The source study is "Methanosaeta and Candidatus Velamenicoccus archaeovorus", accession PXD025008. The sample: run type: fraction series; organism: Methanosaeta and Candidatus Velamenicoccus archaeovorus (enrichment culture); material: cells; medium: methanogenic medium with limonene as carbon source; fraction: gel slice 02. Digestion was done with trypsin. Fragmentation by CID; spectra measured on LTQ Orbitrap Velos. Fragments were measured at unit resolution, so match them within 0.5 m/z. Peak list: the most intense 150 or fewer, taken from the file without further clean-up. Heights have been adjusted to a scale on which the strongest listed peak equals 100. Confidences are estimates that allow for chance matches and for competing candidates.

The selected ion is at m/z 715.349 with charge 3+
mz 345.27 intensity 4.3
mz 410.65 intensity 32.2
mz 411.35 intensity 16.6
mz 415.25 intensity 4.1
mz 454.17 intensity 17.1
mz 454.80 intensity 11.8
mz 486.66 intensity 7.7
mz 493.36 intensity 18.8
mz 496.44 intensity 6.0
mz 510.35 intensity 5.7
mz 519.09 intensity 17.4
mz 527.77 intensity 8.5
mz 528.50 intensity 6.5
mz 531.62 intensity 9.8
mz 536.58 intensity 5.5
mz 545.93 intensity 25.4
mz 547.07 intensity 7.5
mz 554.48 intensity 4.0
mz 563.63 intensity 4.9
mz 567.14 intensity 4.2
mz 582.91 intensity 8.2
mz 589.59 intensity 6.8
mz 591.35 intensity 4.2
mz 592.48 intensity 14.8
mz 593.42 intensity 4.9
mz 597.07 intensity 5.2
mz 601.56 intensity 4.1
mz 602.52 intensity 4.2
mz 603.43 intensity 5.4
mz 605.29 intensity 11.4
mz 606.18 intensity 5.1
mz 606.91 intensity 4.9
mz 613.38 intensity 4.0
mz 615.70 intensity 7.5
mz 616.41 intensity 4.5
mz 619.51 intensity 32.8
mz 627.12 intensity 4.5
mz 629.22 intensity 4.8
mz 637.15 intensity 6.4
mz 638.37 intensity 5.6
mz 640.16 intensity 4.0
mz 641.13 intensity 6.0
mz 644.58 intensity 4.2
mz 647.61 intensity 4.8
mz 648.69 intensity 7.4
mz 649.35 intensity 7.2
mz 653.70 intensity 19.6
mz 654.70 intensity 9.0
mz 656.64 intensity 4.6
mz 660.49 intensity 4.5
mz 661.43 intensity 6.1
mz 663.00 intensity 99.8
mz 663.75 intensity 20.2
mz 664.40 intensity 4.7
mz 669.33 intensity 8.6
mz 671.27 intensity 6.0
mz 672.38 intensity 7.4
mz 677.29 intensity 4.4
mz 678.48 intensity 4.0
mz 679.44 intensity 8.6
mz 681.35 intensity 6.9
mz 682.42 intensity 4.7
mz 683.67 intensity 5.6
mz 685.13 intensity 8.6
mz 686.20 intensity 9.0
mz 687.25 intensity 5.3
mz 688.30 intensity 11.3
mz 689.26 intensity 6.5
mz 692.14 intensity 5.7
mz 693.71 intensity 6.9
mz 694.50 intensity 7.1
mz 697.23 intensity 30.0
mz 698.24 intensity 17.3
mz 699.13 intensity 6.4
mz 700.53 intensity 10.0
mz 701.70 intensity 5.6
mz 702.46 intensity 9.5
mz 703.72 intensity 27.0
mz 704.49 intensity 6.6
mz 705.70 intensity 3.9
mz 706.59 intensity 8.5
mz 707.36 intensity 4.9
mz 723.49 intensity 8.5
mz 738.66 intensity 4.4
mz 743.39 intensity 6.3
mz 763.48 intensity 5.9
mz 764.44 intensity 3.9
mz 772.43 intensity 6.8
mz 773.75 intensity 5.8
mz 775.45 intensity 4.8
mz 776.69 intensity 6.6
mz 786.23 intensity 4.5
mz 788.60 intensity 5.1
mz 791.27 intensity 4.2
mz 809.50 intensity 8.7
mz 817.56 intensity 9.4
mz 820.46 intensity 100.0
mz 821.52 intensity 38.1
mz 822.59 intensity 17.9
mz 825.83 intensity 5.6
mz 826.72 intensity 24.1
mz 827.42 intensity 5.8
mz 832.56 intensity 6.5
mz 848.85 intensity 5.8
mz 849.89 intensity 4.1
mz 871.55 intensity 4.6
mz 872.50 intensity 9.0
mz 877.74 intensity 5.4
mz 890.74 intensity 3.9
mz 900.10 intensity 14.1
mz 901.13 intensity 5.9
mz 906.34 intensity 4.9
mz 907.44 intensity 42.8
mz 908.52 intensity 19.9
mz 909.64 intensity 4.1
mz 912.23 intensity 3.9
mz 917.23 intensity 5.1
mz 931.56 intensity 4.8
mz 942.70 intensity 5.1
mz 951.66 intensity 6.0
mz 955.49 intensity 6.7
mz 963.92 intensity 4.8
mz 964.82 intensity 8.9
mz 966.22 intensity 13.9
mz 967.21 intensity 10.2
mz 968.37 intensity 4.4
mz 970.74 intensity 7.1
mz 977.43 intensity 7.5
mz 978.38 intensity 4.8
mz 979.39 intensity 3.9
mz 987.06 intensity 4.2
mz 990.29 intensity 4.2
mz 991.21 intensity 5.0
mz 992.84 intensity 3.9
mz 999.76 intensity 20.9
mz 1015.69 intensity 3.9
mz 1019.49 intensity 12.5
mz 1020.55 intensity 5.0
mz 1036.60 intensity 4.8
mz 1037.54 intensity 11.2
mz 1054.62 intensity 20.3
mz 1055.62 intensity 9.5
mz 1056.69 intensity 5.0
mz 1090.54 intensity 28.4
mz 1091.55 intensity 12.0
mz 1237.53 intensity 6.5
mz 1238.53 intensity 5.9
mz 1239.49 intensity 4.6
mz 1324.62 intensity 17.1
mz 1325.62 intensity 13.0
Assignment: GEEIKGEEFAFSPMVFQAK
Match probability: 99%
Modifications: none; Chemical formula: C98H146N22O30S; Bond coverage: 11 of 18; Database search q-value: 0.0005; Precursor neutral mass: 2143.025 Da
Fragment matches: 820.46: y7 | 663.00: b12^2+ | 907.44: y8 | 821.52: y7 iso1 | 619.51: b11^2+ | 410.65: y7^2+ | 1090.54: b10 | 545.93: b10^2+ | 826.72: b15^2+ | 999.76: b18^2+ | 1054.62: y9 | 908.52: y8 iso1 | 653.70: y17^3+ or b12-18^2+ | 493.36: y4 | 1324.62: b12 | 592.48: y5 | 900.10: b16^2+ | 1325.62: b12 iso1 | 1019.49: b9 | 1091.55: b10 iso1 | 702.46: b13-18^2+ | 1055.62: y9 iso1 | 817.56: b15-18^2+ | 872.50: b8 | 527.77: y9^2+ | 723.49: y6 | 1237.53: b11 | 743.39: b7 | 1238.53: b11 iso1 | 1020.55: b9 iso1 | 593.42: y5 iso1